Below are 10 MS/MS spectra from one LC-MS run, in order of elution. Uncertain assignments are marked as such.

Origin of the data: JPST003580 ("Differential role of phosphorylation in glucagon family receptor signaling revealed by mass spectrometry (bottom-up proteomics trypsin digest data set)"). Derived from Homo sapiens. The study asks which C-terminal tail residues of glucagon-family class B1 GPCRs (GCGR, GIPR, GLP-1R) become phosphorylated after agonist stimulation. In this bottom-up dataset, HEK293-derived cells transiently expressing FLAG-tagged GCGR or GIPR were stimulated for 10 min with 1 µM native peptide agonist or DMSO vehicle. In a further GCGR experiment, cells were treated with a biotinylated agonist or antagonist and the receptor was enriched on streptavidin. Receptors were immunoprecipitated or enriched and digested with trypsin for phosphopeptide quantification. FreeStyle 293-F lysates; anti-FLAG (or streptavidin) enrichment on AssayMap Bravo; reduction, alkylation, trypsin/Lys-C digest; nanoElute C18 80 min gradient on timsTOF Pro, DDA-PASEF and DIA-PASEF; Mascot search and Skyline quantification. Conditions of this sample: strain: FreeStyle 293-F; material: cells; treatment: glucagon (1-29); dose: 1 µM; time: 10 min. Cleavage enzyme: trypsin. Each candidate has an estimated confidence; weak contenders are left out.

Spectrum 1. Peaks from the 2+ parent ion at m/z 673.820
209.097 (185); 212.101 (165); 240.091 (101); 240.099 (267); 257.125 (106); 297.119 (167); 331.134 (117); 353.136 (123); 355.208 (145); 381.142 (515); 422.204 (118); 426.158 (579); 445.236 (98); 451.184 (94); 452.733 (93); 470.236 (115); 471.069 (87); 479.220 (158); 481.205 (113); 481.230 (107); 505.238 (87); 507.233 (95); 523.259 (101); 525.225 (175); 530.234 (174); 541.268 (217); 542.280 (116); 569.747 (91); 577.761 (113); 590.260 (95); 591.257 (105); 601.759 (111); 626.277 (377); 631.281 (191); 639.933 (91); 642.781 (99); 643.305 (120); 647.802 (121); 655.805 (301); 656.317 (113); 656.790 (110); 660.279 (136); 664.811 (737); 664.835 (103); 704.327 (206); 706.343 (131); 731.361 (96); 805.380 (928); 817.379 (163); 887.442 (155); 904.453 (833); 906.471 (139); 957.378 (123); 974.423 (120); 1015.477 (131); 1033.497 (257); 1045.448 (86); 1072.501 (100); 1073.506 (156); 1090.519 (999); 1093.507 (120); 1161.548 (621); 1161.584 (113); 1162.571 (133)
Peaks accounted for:
1090.52 y10
805.38 y7
904.45 y8
664.81 prec-H2O²⁺
1161.55 y11
426.16 b4-NH3
626.28 b6-NH3
240.10 b2-NH3
1033.50 y9
541.27 y5
704.33 y6
525.23 b5-NH3
297.12 b3-NH3
1073.51 y10-NH3
887.44 y8-NH3
355.21 y3
1015.48 y9-H2O
974.42 b9-H2O
643.31 b6
470.24 y4
257.13 b2
523.26 y5-H2O
1072.50 y10-H2O
451.18 int. TYAD
452.73 y8²⁺
1045.45 b10-H2O
First choice: [Carbamidomethyl]-QAGEVTYADAHK
Estimated confidence: 35%
Precursor neutral mass: 1345.625 Da

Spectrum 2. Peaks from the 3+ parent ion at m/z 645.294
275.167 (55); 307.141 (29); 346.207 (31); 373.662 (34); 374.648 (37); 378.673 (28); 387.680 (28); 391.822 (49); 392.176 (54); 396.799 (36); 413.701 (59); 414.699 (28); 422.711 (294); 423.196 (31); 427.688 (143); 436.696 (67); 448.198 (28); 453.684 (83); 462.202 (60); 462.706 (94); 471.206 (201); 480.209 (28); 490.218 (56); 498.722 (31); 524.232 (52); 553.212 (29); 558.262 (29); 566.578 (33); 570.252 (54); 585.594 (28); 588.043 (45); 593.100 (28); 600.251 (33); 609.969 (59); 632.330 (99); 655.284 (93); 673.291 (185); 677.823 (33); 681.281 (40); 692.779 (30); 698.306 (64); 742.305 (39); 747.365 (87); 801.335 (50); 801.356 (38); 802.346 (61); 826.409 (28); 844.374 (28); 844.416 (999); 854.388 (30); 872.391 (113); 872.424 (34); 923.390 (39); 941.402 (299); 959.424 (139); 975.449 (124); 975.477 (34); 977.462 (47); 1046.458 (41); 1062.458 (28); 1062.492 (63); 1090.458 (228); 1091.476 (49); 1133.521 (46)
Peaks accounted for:
844.42 y8
941.40 b8-H2O
422.71 y8²⁺
1090.46 b9
471.21 b8-H2O²⁺
673.29 b5
427.69 b7-H2O²⁺
959.42 b8
975.45 y9
872.39 b7
632.33 y6
655.28 b5-H2O
747.37 y7
436.70 b7²⁺
1062.49 y10
413.70 y8-H2O²⁺
275.17 y2
392.18 b6-H2O²⁺
570.25 int. PDNTAA
1133.52 y11
801.36 b6
346.21 y3
854.39 b7-H2O
558.26 b4
826.41 y8-H2O
480.21 b8²⁺
1062.46 a9
First choice: [Carbamidomethyl]-ERNTDQASMPDNTAAQK
Estimated confidence: 60%
Other contenders: E[Carbamidomethyl]RNTDQASMPDNTAAQK 5%
Precursor neutral mass: 1932.860 Da

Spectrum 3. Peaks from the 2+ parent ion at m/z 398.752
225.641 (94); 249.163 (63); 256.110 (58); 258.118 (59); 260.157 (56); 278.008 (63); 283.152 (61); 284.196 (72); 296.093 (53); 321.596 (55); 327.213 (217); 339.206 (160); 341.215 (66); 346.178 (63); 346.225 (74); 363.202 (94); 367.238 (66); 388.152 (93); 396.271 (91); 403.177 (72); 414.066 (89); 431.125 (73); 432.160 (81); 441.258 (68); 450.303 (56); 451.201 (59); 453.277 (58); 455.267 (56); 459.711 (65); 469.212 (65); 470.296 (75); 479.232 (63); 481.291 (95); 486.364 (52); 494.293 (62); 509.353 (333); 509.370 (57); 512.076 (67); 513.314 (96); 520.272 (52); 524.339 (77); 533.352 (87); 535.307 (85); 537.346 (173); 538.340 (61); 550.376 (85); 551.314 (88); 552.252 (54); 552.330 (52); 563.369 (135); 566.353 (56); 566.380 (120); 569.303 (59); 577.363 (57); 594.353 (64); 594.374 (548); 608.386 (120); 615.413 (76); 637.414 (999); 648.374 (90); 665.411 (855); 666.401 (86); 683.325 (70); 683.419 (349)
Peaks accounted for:
637.41 a7
665.41 b7
594.37 b6
683.42 y7
509.35 a5
327.21 b3
537.35 b5
566.38 a6
648.37 b7-NH3
666.40 y7-NH3
470.30 y5
260.16 y3
First choice: LGRPIGAL
Estimated confidence: 95%
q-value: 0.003; Taxon: Homo sapiens; Precursor neutral mass: 795.489 Da

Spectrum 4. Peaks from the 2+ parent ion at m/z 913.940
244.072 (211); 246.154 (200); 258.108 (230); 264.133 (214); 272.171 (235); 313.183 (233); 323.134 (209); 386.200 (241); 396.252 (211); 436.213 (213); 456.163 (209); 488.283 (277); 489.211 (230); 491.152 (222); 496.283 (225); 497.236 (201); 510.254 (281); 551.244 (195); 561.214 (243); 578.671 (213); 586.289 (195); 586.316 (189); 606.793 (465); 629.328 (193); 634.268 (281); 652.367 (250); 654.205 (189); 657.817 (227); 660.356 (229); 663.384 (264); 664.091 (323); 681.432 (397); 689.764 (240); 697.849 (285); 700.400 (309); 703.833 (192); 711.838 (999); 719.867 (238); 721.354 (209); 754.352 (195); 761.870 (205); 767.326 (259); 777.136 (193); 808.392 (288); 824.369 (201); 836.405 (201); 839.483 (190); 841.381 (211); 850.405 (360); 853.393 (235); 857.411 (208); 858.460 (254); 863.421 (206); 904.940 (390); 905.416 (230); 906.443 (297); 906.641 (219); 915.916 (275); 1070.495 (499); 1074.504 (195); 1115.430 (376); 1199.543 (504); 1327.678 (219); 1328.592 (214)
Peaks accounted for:
1199.54 y9
1070.50 y8
904.94 prec-H2O²⁺
488.28 y4
386.20 b3
905.42 prec-NH3²⁺
1328.59 y10
841.38 y13-NH3²⁺
721.35 y11²⁺
246.15 y2
586.29 y5-NH3
First choice: KQELEEIC[Carbamidomethyl]H[Carbamidomethyl]DLEAR
Estimated confidence: 30%
Other contenders: KQELEEIC[Carbamidomethyl]HD[Carbamidomethyl]LEAR 5%
Precursor neutral mass: 1825.865 Da

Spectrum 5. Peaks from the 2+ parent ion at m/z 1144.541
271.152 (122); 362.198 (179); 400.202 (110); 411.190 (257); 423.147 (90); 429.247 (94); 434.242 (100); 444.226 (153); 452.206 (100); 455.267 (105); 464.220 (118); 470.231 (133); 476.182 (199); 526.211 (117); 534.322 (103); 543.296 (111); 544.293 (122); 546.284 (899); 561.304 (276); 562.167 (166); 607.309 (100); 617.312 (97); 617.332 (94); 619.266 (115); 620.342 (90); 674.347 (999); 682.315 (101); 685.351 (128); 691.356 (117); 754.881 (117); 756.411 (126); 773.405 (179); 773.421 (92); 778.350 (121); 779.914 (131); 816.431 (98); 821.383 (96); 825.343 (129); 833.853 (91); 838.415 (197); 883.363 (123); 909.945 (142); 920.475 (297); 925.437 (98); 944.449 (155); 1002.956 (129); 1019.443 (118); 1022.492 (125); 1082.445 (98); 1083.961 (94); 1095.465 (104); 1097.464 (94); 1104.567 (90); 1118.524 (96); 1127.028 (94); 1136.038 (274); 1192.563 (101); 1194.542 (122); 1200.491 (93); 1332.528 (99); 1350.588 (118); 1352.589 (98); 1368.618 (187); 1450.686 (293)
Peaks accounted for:
674.35 y8
546.28 y6
920.48 y10
1450.69 y15
561.30 b5
1136.04 prec-NH3²⁺
838.42 b7
1368.62 b12
444.23 b4-H2O
1350.59 b12-H2O
543.30 b5-H2O
682.32 y14²⁺
925.44 b8
821.38 b7-NH3
617.33 y7
773.42 y9
First choice: VFNTVYNSDDNVFVGAPTGSGK
Estimated confidence: 90%
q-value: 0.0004; Taxon: Homo sapiens; Precursor neutral mass: 2287.067 Da

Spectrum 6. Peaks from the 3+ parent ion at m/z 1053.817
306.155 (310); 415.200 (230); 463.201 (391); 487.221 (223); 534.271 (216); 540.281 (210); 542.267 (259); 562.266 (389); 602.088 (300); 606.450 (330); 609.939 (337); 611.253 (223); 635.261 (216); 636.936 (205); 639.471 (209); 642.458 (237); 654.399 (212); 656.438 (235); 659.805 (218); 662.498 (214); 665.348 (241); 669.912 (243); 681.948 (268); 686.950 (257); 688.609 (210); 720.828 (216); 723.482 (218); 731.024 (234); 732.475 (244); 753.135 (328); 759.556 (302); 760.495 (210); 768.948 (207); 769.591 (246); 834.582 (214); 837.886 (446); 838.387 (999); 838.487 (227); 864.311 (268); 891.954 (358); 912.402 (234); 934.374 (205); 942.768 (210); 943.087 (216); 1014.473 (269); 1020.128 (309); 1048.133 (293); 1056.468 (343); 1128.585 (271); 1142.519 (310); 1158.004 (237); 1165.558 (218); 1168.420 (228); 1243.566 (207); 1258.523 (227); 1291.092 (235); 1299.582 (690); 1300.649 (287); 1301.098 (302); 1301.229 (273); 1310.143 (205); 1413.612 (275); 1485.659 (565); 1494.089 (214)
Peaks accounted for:
1299.58 y23²⁺
1485.66 b12
837.89 y15²⁺
463.20 b3
562.27 b4
306.16 a2
1048.13 prec-NH3³⁺
1291.09 y23-NH3²⁺
912.40 b16-H2O²⁺
415.20 y7-NH3²⁺
1258.52 b22²⁺
659.81 y11²⁺
534.27 a4
942.77 y25³⁺
First choice: FWEVISDEH[Carbamidomethyl]GIDPTGTYHGDSDLQLDR
Estimated confidence: 25%
Other contenders: FWEVISDE[Carbamidomethyl]HGIDPTGTYHGDSDLQLDR 5%
Precursor neutral mass: 3158.429 Da

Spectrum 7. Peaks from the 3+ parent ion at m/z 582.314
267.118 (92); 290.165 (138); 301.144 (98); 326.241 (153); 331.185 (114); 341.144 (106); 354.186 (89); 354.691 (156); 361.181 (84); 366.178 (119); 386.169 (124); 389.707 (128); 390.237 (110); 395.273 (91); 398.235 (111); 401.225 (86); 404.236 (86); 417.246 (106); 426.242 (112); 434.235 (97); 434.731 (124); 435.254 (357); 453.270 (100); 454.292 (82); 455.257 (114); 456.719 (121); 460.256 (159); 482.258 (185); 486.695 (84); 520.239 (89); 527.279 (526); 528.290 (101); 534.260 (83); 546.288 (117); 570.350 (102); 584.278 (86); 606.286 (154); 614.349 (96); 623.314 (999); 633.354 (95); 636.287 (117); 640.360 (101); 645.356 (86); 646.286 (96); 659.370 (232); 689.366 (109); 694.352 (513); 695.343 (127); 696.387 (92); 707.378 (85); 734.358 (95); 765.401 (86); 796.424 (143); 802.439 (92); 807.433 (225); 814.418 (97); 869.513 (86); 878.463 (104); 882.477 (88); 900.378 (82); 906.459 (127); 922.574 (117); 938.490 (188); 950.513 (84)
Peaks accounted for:
623.31 y5
527.28 b4
694.35 y6
807.43 y7
938.49 b9
460.26 y4
606.29 y5-NH3
796.42 b7
398.24 b3
341.14 int. NEP
878.46 y8
707.38 b6-H2O
First choice: [Carbamidomethyl]-IINEPTAAAIAYGLDR
Estimated confidence: 75%
Precursor neutral mass: 1743.920 Da

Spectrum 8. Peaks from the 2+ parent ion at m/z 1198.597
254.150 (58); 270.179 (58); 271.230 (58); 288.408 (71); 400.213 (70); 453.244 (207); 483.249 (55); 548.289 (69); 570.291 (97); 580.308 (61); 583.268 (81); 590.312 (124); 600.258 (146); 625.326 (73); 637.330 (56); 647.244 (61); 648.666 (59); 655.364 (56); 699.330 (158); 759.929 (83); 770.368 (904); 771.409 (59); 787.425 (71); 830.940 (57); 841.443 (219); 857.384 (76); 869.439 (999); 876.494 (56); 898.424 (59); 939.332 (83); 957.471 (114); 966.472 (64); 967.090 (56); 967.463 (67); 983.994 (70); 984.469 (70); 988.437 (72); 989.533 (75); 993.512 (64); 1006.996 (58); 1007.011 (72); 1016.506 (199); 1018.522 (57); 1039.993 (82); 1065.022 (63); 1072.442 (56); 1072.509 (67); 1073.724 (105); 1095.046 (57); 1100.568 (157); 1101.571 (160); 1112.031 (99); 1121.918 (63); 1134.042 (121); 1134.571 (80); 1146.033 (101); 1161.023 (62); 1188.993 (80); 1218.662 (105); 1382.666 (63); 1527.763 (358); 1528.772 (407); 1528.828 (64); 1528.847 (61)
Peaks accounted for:
869.44 b8
770.37 b7
1528.77 y13+i
1527.76 y13
841.44 a8
1101.57 y9+i
699.33 b6
1100.57 y9
590.31 y5
570.29 b5
966.47 b9
270.18 b2
254.15 int. VPG
1007.00 y18²⁺
First choice: [Carbamidomethyl]-IVNGEEAVPGSWPWQVSLQDK
Estimated confidence: 40%
Precursor neutral mass: 2395.179 Da

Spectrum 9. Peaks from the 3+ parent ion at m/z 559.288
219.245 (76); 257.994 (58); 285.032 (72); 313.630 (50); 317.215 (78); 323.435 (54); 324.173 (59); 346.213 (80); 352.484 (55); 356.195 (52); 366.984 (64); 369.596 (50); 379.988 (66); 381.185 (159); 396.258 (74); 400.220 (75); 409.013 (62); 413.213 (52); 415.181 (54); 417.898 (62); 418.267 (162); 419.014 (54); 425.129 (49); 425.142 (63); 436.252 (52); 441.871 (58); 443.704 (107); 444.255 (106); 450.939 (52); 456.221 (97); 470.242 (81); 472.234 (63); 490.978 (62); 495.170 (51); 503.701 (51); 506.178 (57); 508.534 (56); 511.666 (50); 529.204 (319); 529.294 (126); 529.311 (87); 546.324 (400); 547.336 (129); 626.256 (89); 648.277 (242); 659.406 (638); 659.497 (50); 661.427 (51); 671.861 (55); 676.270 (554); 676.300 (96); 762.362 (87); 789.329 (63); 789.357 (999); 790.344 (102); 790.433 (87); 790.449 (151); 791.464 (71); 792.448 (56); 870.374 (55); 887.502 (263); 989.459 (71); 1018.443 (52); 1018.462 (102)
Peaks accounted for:
789.36 b6
659.41 y6
676.27 b5
546.32 y5
529.20 b4
887.50 y8
648.28 a5
418.27 y4
790.45 y7
529.29 y5-NH3
443.70 b7²⁺
444.26 y8²⁺
470.24 int. PMLQ
317.22 y3
400.22 int. QTVA
First choice: DFEHFLPMLQTVAK
Estimated confidence: 99%
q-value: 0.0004; Taxon: Homo sapiens; Precursor neutral mass: 1674.842 Da

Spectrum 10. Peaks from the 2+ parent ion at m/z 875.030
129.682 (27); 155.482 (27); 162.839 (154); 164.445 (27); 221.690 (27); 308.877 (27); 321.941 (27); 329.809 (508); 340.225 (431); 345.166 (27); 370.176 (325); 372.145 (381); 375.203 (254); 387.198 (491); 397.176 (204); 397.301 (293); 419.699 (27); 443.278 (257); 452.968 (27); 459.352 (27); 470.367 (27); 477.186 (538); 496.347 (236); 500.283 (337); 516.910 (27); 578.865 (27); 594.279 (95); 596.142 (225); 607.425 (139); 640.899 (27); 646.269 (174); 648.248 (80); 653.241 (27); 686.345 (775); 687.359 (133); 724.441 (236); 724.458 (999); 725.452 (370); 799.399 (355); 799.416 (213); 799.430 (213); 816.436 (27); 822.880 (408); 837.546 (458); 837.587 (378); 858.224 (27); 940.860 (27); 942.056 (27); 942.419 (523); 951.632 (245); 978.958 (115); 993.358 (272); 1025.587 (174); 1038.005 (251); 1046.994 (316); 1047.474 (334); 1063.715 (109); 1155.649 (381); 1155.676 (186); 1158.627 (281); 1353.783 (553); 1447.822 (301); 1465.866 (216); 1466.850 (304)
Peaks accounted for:
724.46 b6
686.35 y6
387.20 y3
837.55 b7
500.28 y4
370.18 y3-NH3
496.35 b4
724.44 y13-H2O²⁺
1465.87 y13
799.43 y7
1025.59 y9
1063.72 b9
First choice: [Carbamidomethyl]-LLIVVELLLGEIPDR
Estimated confidence: 75%
Precursor neutral mass: 1748.045 Da